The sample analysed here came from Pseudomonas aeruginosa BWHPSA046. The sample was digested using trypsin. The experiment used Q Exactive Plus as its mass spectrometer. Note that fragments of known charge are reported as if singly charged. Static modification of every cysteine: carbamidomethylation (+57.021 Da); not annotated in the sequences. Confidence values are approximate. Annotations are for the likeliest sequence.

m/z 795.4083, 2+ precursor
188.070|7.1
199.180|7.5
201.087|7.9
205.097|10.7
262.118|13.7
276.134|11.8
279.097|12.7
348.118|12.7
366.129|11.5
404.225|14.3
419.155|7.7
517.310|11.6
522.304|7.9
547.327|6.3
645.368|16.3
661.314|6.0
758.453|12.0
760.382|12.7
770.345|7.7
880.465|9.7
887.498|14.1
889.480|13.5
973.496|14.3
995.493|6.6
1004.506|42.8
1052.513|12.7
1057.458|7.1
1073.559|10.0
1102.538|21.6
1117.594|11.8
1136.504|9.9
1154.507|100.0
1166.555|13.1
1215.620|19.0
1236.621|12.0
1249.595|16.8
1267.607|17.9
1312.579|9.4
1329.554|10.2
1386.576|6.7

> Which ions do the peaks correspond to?
205.097,b2
276.134,b3
661.314,y5
760.382,y6
973.496,y8
1102.538,y9
1215.620,y10

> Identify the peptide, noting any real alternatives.
FGAVLENVVLDEER
Probability: 0.99
Runners-up: n/a

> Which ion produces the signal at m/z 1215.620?
The peak at m/z 1215.620 comes from y10, that is, the last 10 residues (LENVVLDEER), charge 1+.